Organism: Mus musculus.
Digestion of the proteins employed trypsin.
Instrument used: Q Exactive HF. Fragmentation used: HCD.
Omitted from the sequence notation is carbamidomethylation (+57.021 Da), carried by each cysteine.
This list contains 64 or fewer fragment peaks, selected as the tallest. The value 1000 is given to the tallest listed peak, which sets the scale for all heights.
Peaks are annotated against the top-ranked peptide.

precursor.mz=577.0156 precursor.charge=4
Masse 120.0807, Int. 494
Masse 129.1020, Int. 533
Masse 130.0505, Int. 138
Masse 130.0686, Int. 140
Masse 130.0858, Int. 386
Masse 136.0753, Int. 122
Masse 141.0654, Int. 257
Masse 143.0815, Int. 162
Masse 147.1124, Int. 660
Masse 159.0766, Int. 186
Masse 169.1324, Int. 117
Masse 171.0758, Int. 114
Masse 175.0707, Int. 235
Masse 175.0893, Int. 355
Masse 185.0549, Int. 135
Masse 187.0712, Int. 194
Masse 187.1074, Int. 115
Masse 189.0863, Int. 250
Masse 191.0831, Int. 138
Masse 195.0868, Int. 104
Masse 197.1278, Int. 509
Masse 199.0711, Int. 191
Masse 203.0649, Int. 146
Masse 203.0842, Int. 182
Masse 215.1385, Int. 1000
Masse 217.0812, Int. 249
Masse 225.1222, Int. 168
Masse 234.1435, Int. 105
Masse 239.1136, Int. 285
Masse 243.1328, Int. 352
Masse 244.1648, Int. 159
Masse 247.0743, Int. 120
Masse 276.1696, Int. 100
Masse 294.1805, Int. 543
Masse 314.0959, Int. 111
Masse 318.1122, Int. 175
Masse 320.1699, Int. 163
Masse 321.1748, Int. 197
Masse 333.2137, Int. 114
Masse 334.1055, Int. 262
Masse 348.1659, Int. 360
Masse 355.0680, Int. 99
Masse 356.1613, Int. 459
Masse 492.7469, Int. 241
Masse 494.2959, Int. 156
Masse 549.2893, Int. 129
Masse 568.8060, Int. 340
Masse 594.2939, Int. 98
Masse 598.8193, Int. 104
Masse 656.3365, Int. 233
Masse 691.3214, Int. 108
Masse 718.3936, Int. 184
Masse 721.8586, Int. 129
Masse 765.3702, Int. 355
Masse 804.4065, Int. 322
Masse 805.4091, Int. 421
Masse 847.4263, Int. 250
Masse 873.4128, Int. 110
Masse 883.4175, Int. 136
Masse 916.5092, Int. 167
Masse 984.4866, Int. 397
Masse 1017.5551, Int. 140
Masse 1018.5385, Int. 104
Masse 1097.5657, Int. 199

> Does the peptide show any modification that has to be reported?
No modifications to list.

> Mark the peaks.
imm F (120.08); y1-H2O (129.10); y1-NH3 (130.09); y1 (147.11); internal-AD-CO (159.08); internal-DS-CO (175.07); internal-MA-CO (175.09); internal-DS-H2O (185.05); internal-AD (187.07); internal-SE-CO (189.09); internal-SE-H2O (199.07); internal-DS (203.06); internal-MA (203.08); a2 (215.14); internal-SE (217.08); b2-H2O (225.12); b2 (243.13); internal-MD (247.07); y2-H2O (276.17); y2 (294.18); internal-MAD (318.11); internal-SMD (334.11); b3-H2O (356.16); y8^2 (492.75); y4 (494.30); y9^2 (549.29); y10^2 (598.82); y11^2 (656.34); y6 (718.39); y12^2 (721.86); y13^2 (765.37); y7 (847.43); y15^2 (873.41); y8 (984.49); y9 (1097.57)

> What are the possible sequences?
ELMADSESMDVLHESHSIFK [firm]
Probable second peptide in the scan: HTLNQIDSVK (2+, m/z 577.81): b2 (239.11); y3 (333.21); b5 (594.29); y8 (916.51); y9 (1017.56)